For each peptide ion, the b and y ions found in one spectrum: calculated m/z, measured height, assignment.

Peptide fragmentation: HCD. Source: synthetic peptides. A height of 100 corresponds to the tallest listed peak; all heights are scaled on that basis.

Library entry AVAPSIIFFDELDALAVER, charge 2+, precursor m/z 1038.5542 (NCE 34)
171.113: 19 = b2
175.119: 16 = y1
242.150: 9 = b3
304.162: 5 = y2
403.230: 6 = y3
426.235: 2 = b5
474.267: 13 = y4
539.319: 4 = b6
587.351: 6 = y5
658.388: 46 = y6
773.415: 14 = y7
886.499: 16 = y8
1015.542: 28 = y9
1130.569: 34 = y10
1277.637: 59 = y11
1424.706: 100 = y12
1537.790: 58 = y13
1650.874: 7 = y14
1737.906: 9 = y15
1834.958: 10 = y16

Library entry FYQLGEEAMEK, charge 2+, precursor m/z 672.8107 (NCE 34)
147.113: 38 = y1
276.155: 21 = y2
311.139: 31 = b2
407.196: 25 = y3
439.198: 34 = b3
478.233: 33 = y4
607.276: 25 = y5
736.318: 17 = y6
793.340: 100 = y7
906.424: 83 = y8
1034.482: 24 = y9

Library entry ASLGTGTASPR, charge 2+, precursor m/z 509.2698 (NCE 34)
159.076: 13 = b2
175.119: 4 = y1
266.148: 1 = y5++
272.160: 2 = b3
272.172: 7 = y2
329.182: 2 = b4
345.182: 1 = y7++
359.204: 9 = y3
373.693: 1 = y8++
430.235: 16 = y9++
430.241: 16 = y4
487.251: 1 = b6
531.289: 14 = y5
588.299: 48 = b7
588.310: 48 = y6
659.336: 1 = b8
689.358: 31 = y7
746.368: 100 = b9
746.379: 100 = y8
843.421: 1 = b10
859.463: 16 = y9
946.495: 2 = y10

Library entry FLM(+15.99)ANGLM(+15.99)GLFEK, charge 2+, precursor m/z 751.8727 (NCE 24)
147.113: 17 = y1
261.160: 32 = b2
276.155: 20 = y2
408.195: 59 = b3
423.224: 53 = y3
479.232: 20 = b4
536.308: 6 = y4
621.797: 100 = y11++
650.297: 6 = b6
678.339: 25 = y12++
740.365: 37 = y6
763.381: 7 = b7
853.449: 12 = y7
910.470: 70 = y8
967.438: 3 = b9
1024.513: 61 = y9
1080.522: 12 = b10
1095.550: 96 = y10
1227.590: 6 = b11
1242.586: 55 = y11
1356.633: 3 = b12

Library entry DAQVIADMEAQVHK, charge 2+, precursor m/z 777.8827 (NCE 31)
147.113: 5 = y1
187.071: 22 = b2
284.172: 24 = y2
315.130: 100 = b3
383.240: 11 = y3
414.198: 68 = b4
511.299: 6 = y4
514.745: 2 = y9++
527.282: 12 = b5
571.287: 4 = y10++
582.336: 14 = y5
598.320: 4 = b6
620.821: 2 = y11++
684.851: 1 = y12++
711.378: 10 = y6
713.346: 2 = b7
842.419: 22 = y7
844.387: 1 = b8
957.446: 38 = y8
973.430: 2 = b9
1028.483: 90 = y9
1141.567: 70 = y10
1240.635: 22 = y11

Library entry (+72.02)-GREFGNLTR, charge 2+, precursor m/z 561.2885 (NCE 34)
130.050: 14 = b1
175.119: 100 = y1
276.167: 12 = y2
286.151: 21 = b2
415.194: 10 = b3
474.233: 7 = b8++
503.294: 7 = y4
560.315: 39 = y5
562.262: 6 = b4
619.283: 7 = b5
707.383: 35 = y6
733.326: 47 = b6
836.426: 42 = y7
846.410: 22 = b7
947.458: 21 = b8

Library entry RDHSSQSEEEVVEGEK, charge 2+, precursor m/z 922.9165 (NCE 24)
147.113: 11 = y1
272.135: 73 = b2
333.177: 100 = y3
462.219: 51 = y4
561.288: 25 = y5
642.776: 40 = b11++
660.356: 21 = y6
692.310: 20 = b12++
756.832: 39 = b13++
785.342: 27 = b14++
849.864: 87 = b15++
1056.434: 30 = b9
1185.477: 29 = b10
1284.545: 33 = b11
1383.614: 49 = b12
1512.656: 30 = b13

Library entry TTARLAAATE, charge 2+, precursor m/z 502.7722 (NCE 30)
148.060: 58 = y1
203.103: 12 = b2
249.108: 68 = y2
307.685: 3 = b6++
320.145: 4 = y3
343.203: 6 = b7++
378.722: 6 = b8++
391.182: 2 = y4
429.246: 7 = b9++
430.241: 5 = b4
543.325: 4 = b5
575.304: 2 = y6
614.362: 25 = b6
685.399: 46 = b7
756.436: 100 = b8
802.442: 13 = y8
857.484: 31 = b9
903.489: 1 = y9

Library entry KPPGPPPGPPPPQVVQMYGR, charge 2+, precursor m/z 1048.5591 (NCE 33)
175.119: 9 = y1
226.155: 8 = b2
323.208: 3 = b3
380.229: 4 = b4
477.282: 3 = b5
574.335: 2 = b6
587.805: 3 = y10++
636.332: 3 = y11++
672.377: 2 = b14++
684.858: 5 = y12++
728.409: 4 = b8
753.371: 4 = y6
761.895: 3 = y14++
810.422: 33 = y15++
858.948: 28 = y16++
887.459: 5 = y17++
935.985: 8 = y18++
984.512: 100 = y19++
1077.551: 4 = y9
1174.604: 8 = y10
1271.656: 14 = y11
1343.747: 3 = b14
1368.709: 17 = y12
1425.731: 7 = y13
1522.783: 25 = y14
1619.836: 20 = y15
1716.889: 9 = y16
1773.911: 10 = y17
1870.963: 20 = y18

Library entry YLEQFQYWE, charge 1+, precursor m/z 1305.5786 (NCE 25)
277.155: 10 = b2
334.140: 13 = y2
406.197: 13 = b3
497.203: 13 = y3
534.256: 33 = b4
625.262: 32 = y4
681.324: 52 = b5
772.330: 18 = y5
809.383: 77 = b6
900.389: 9 = y6
972.446: 100 = b7
1029.431: 8 = y7
1158.526: 47 = b8

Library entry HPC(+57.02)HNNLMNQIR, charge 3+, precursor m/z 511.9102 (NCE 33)
175.119: 25 = y1
235.119: 13 = b2
266.608: 8 = b4++
288.203: 6 = y2
323.629: 33 = b5++
380.651: 89 = b6++
395.150: 8 = b3
416.262: 13 = y3
437.193: 19 = b7++
530.305: 66 = y4
532.208: 12 = b4
570.291: 11 = y9++
650.306: 6 = y10++
661.345: 100 = y5
680.306: 4 = b11++
698.832: 12 = y11++
760.294: 4 = b6
774.429: 38 = y6
888.472: 17 = y7
1002.515: 12 = y8
1139.574: 4 = y9

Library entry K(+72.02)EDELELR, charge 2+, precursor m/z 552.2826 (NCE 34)
175.119: 91 = y1
288.203: 2 = y2
330.166: 18 = b2
417.246: 100 = y3
445.193: 10 = b3
530.330: 3 = y4

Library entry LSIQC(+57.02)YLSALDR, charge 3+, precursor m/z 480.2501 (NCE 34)
175.119: 50 = y1
201.123: 4 = b2
237.637: 3 = y4++
290.146: 7 = y2
314.207: 2 = b3
474.267: 100 = y4
561.299: 16 = y5
674.383: 7 = y6
765.360: 4 = b6
965.476: 3 = b8